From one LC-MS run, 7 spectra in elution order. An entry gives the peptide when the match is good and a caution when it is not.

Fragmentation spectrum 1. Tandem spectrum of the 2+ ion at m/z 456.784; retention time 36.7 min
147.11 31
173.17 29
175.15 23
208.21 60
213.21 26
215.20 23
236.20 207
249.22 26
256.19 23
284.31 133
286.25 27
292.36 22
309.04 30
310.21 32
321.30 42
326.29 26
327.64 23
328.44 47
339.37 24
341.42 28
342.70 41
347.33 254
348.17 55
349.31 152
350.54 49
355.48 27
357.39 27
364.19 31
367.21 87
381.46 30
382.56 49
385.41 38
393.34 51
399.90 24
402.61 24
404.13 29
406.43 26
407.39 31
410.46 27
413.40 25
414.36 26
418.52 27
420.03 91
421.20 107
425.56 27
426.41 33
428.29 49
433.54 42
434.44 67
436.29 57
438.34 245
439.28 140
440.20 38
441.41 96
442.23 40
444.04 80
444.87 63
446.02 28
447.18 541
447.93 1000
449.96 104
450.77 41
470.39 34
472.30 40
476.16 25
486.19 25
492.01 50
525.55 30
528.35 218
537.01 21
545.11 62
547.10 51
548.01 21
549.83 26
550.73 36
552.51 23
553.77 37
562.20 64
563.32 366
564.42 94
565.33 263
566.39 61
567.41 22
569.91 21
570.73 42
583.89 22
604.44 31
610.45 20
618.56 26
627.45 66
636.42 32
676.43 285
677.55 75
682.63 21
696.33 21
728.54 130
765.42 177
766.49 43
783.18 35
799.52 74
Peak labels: 147.11 = y1 | 286.25 = b3 | 421.20 = y8 2+ | 438.34 = b5-H2O | 447.93 = precursor-H2O 2+ | 627.45 = y6 | 728.54 = y7
Assignment: ALTGLPRGK
Conf.: leaning, 70%
Alternatives: another sequence or form (doubtful, 30%)

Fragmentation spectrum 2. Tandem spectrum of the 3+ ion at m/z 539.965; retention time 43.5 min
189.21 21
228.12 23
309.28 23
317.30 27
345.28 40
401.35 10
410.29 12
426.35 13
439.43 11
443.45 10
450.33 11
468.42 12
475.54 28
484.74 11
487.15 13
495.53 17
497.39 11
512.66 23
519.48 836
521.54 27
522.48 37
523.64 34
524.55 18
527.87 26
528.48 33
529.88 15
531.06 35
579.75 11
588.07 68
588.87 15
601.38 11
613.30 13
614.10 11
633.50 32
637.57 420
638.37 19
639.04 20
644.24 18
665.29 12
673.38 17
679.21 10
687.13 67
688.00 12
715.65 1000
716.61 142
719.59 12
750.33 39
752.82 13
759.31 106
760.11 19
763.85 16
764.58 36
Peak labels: 189.21 = b2 | 228.12 = b3-H2O | 345.28 = b4 | 588.07 = y11 2+ | 633.50 = y5 | 637.57 = y12 2+ | 687.13 = y13 2+ | 715.65 = y14 2+ | 759.31 = y15 2+
Assignment: TSGVVQGVASVAE[Carbamidomethyl]KTK
Conf.: tentative, 45%
Alternatives: TSGVVQGVASVAEK[Carbamidomethyl]TK (doubtful, 25%); another sequence or form (doubtful, 30%)
Same sequence; the site is what is uncertain.

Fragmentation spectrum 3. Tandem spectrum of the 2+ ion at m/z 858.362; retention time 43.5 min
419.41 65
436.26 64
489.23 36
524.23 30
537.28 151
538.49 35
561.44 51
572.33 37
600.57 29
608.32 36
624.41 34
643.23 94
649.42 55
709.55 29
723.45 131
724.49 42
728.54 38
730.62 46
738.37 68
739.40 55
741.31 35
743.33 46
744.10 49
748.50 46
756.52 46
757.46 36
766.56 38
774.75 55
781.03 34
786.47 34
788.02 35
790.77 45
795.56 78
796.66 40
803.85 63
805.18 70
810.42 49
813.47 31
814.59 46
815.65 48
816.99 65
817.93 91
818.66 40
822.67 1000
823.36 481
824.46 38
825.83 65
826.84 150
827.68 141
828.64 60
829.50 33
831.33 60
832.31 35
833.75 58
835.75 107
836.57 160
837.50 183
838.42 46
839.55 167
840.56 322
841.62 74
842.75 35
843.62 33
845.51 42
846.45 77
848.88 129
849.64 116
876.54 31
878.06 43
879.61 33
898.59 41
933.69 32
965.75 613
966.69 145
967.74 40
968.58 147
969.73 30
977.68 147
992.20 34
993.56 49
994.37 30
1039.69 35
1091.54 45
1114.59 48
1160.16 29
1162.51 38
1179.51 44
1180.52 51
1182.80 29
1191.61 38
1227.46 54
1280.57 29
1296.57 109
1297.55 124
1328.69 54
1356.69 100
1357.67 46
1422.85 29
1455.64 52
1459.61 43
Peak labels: 436.26 = y3 | 537.28 = y4 | 608.32 = y5 | 649.42 = b5 | 723.45 = y6 | 724.49 = y6 M+1 | 748.50 = b6 | 837.50 = y7 | 838.42 = y7 M+1 | 879.61 = b7 | 968.58 = y8 | 969.73 = y8 M+1 | 993.56 = b8 | 994.37 = b8 M+1 | 1091.54 = b9-NH3 | 1162.51 = b10-NH3 | 1179.51 = b10 | 1280.57 = b11 | 1356.69 = y11 | 1357.67 = y11 M+1 | 1455.64 = y12
Assignment: M[Oxidation]IVEC[Carbamidomethyl]VMNN[Deamidated]ATC[Carbamidomethyl]TR
Conf.: leaning, 75%
Alternatives: M[Oxidation]IVEC[Carbamidomethyl]VMN[Deamidated]NATC[Carbamidomethyl]TR (doubtful, 10%)
Same sequence; the site is what is uncertain.
Source protein: Fatty acid-binding protein 5 (Fabp5, Q05816); Position in protein: 116-129; Species: Mus musculus

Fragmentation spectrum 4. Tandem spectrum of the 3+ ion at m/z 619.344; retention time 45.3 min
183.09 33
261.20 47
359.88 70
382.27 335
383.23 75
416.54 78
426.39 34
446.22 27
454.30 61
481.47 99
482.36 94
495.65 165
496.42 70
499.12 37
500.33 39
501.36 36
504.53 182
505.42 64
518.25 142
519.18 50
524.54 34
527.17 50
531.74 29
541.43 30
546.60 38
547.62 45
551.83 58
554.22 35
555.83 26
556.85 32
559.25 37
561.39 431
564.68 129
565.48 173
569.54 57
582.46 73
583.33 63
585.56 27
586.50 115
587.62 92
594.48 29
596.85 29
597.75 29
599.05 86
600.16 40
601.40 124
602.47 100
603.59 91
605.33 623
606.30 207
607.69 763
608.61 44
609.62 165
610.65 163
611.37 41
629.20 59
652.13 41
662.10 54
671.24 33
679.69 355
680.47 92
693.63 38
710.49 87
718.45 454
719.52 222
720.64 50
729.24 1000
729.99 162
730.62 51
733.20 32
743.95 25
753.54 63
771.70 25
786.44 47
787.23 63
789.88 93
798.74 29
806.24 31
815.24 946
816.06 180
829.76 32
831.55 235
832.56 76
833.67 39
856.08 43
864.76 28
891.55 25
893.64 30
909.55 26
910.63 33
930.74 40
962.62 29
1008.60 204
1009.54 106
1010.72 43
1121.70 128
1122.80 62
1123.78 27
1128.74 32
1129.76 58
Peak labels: 261.20 = y3 | 382.27 = b4-H2O | 500.33 = y5-H2O | 504.53 = b10-H2O 2+ | 518.25 = y5 | 519.18 = y5 M+1 | 564.68 = y11 2+ | 605.33 = y6 | 606.30 = y6 M+1 | 679.69 = y13 2+ | 710.49 = b7-H2O | 718.45 = y7 | 719.52 = y7 M+1 | 729.24 = y14 2+ | 815.24 = y16 2+ | 831.55 = y8 | 832.56 = y8 M+1 | 1128.74 = y11
Assignment: QVGN[Deamidated]VTKPTVIISQEGGK
Conf.: confident, 98%
Chemical formula: C80H138N22O28; Source protein: Fatty acid-binding protein, brain (Fabp7, P51880); Position in protein: 32-49; Species: Mus musculus; Residues whose order the peaks leave open: Q1-V2, G3-N4, T6-K7, P8-V10, Q14-E15, G16-K18

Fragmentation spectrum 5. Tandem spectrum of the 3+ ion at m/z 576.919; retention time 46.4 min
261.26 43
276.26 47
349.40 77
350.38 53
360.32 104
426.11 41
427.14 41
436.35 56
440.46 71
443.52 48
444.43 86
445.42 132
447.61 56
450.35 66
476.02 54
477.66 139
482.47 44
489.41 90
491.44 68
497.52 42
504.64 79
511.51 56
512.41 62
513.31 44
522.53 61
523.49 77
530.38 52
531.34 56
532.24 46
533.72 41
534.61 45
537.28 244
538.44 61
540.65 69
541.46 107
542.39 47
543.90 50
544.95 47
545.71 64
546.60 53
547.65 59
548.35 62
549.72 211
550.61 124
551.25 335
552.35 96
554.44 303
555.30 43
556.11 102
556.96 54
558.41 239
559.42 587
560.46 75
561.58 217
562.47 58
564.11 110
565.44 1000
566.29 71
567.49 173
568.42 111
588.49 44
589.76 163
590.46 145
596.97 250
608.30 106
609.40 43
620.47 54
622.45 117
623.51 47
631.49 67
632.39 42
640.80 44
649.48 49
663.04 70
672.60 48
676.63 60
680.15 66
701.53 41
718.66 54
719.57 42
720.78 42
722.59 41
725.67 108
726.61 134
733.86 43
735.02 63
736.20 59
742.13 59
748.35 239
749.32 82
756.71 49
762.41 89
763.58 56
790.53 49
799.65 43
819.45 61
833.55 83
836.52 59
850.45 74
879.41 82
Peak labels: 261.26 = b2 | 360.32 = b3 | 450.35 = y3 | 489.41 = b4 | 551.25 = y4 | 552.35 = y4 M+1 | 554.44 = b9 2+ | 589.76 = b10 2+ | 622.45 = y5 | 623.51 = y5 M+1 | 748.35 = b6 | 749.32 = b6 M+1 | 850.45 = y7 | 879.41 = b7
Assignment: M[Oxidation]IVEC[Carbamidomethyl]VMNNATC[Propionamide]TR
Conf.: leaning, 70%
Alternatives: another sequence or form (doubtful, 30%)

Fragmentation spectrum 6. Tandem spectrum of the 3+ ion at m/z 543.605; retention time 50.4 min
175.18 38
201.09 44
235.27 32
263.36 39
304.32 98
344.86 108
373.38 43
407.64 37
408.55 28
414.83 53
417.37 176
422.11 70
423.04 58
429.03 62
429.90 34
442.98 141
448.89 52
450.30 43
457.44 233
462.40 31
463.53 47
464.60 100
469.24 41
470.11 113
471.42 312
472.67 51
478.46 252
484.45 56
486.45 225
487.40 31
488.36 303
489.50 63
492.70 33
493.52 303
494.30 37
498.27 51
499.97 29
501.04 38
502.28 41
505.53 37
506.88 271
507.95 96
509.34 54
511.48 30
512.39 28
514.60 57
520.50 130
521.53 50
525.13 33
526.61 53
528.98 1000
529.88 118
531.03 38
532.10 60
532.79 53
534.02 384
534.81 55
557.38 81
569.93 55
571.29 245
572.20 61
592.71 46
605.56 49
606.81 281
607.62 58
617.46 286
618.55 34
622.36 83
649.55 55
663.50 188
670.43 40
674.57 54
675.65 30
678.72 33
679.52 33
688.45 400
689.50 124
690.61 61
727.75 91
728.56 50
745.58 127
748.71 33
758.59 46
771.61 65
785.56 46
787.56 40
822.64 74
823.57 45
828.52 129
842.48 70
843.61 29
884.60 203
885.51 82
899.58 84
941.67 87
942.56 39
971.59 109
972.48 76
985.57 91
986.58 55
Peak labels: 175.18 = y1 | 304.32 = y2 | 344.86 = y6 2+ | 417.37 = y3 | 471.42 = b9 2+ | 488.36 = y4 | 489.50 = y4 M+1 | 493.52 = b6 | 506.88 = b10 2+ | 571.29 = b11 2+ | 606.81 = b12 2+ | 617.46 = y5 | 618.55 = y5 M+1 | 663.50 = b13 2+ | 670.43 = y6-H2O | 688.45 = y6 | 689.50 = y6 M+1 | 787.56 = y7 | 842.48 = b8 | 843.61 = b8 M+1 | 941.67 = b9 | 942.56 = b9 M+1
Assignment: IGGHGAE[Carbamidomethyl]YVAEALER
Conf.: doubtful, 30%
Alternatives: IGGH[Carbamidomethyl]GAEYVAEALER (doubtful, 25%); [Carbamidomethyl]-IGGHGAEYVAEALER (doubtful, 15%); another sequence or form (doubtful, 30%)
Same sequence; the site is what is uncertain.

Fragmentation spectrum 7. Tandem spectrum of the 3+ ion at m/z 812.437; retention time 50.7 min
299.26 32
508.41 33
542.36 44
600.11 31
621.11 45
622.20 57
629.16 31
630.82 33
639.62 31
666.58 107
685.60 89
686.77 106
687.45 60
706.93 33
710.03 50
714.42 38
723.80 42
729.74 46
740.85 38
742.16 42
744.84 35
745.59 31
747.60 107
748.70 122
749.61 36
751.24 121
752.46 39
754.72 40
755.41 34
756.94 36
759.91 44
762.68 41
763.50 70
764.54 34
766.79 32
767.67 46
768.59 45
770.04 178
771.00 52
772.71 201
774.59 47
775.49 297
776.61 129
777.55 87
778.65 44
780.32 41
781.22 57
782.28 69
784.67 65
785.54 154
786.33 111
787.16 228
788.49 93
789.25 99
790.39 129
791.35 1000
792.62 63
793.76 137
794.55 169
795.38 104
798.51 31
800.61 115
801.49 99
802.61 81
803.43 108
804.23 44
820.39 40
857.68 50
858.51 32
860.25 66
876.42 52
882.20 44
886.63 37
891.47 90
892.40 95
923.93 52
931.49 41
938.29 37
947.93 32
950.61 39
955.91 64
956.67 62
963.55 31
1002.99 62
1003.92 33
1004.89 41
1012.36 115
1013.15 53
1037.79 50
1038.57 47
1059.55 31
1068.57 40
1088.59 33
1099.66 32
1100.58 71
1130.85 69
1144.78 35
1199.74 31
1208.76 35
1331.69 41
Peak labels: 685.60 = y5 | 751.24 = y19 3+ or b7 | 785.54 = y13 2+ | 790.39 = b14 2+ | 800.61 = y6 | 891.47 = y15 2+ | 1012.36 = y17 2+ | 1100.58 = y9
Assignment: IAN[Deamidated]LLKPDKEIVQDGDHM[Oxidation]IIR
Conf.: doubtful, 15%
Alternatives: IANLLKPDKEIVQDGDHM[Oxidation]IIR as its M+1 isotope (doubtful, 5%); another sequence or form (leaning, 80%)

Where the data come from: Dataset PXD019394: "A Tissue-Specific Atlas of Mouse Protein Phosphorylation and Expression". This sample is of Mus musculus origin. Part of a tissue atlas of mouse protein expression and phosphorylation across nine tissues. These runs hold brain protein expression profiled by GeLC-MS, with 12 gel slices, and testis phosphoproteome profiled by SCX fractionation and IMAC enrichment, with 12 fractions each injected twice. Recorded for this sample: run type: fraction series; material: brain; extract: whole proteome, in-gel tryptic digest; fraction: 12. Cleaved with trypsin. Measured on LTQ Orbitrap (CID). Fragment m/z values are accurate only to about 0.5.